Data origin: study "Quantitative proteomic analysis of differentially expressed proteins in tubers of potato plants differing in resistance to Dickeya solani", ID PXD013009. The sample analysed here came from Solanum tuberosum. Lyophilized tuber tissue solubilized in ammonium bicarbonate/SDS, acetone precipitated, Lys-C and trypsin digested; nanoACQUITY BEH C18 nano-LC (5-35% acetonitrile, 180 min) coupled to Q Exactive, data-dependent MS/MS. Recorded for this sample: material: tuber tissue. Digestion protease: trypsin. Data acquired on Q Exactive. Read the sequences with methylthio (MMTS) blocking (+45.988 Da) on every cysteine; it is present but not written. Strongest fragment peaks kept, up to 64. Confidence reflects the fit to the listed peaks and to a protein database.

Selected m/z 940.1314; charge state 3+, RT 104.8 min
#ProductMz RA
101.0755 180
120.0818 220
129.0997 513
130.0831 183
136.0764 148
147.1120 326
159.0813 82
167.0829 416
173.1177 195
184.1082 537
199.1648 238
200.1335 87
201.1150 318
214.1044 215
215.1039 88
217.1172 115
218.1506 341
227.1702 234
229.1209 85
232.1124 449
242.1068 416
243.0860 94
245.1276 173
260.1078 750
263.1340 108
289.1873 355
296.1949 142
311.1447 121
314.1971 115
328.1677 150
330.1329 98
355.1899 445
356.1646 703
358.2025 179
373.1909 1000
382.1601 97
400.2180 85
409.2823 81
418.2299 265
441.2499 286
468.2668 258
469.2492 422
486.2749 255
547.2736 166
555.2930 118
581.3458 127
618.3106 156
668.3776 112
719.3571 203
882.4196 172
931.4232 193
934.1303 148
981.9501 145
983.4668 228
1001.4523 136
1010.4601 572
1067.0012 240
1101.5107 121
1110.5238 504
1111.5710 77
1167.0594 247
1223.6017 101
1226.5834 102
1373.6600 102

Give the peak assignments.
y1 +K 147.11 | y2 +A 218.15 | y3 +A 289.19 | y4 +E 418.23 | y5 +E 547.27 | y6 +A 618.31 | y7 +T 719.36 | y8 +Y 882.42 | y9 +T 983.47 | y10 +K 1111.57 | y11 +D 1226.58 | y12 +F 1373.66 | y17^2+ 931.42 | y18^2+ +T 981.95 | y19^2+ +G 1010.46 | y20^2+ +L 1067.00 | y21^2+ +S 1110.52 | y22^2+ +L 1167.06 | y23^2+ +L 1223.60 | b2 +QM 260.11 | b3 +L 373.19 | b4 +L 486.27 | y4-H2O 400.22 | y19-H2O^2+ 1001.45 | y21-H2O^2+ 1101.51 | b3-NH3 356.16 | b4-H2O 468.27 | b4-NH3 469.25 | b5-H2O 581.35 | b6-H2O 668.38 | a2 232.11 | precursor-H2O^3+ 934.13 | imm F 120.08 | imm Y 136.08

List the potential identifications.
QMLLLSLGTGTNSEFDKTYTAEEAAK
Match probability: 0.99